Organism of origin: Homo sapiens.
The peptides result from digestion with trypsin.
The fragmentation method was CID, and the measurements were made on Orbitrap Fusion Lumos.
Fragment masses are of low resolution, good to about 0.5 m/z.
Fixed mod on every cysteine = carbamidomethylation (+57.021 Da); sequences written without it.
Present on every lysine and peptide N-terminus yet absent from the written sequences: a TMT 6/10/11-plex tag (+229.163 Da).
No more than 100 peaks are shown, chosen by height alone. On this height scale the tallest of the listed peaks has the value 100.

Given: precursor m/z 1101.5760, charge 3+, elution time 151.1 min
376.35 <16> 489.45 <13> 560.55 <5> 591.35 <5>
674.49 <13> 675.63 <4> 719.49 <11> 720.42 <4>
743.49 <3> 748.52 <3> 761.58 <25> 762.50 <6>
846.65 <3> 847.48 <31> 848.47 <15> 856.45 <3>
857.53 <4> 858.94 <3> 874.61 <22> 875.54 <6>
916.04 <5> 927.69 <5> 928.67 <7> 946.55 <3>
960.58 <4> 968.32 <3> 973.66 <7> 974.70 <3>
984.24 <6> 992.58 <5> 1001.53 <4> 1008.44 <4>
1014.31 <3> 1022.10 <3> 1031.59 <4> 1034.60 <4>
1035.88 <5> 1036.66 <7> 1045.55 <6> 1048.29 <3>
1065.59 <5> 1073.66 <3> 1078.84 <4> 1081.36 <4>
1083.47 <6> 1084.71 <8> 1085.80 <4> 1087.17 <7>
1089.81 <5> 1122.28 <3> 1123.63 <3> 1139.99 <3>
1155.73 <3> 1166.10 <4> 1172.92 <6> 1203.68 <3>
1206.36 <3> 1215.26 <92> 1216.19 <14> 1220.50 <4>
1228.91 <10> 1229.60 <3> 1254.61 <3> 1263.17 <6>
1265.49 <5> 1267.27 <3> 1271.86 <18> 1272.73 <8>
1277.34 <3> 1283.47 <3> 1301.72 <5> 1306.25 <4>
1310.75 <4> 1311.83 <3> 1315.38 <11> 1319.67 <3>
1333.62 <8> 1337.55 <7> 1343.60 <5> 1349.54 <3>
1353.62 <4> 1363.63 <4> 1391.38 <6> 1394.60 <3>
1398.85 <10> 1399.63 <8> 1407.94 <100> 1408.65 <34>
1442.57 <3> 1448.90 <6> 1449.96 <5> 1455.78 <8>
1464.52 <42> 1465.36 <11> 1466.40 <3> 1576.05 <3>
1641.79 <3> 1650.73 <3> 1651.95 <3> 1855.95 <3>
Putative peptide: TFLQQPSGNMDDSGFFSIQVISNALK (0.99)
Molecular formula: C142[13C]8H234N34[15N]2O45S
Theoretical neutral mass: 3301.7059 Da
Intensity explained: 59%
Backbone bonds with an ion: 13 of 25
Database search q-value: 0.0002
Protein: Ataxin-3 (ATXN3, P54252)
Protein positions: 60-85
Taxon: Homo sapiens
Stretches of unproven order: T1-L3, P6-S7, G8-S13, G14-F16, S17-Q19
Annotated peaks: 376.35 y1, 489.45 y2, 560.55 y3, 591.35 b3, 674.49 y4, 675.63 y4 isotope, 719.49 b4, 720.42 b4 isotope, 743.49 y5-H2O, 761.58 y5, 762.50 y5 isotope, 847.48 b5, 848.47 b5 isotope, 874.61 y6, 875.54 y6 isotope, 973.66 y7, 974.70 y7 isotope, 1001.53 b16 2+, 1031.59 b7, 1084.71 y8-NH3, 1085.80 y8-NH3 isotope, 1215.26 b20 2+, 1228.91 y21 2+, 1271.86 b21 2+, 1315.38 b22 2+, 1398.85 b24-H2O 2+, 1407.94 b24 2+, 1464.52 b25 2+, 1650.73 b13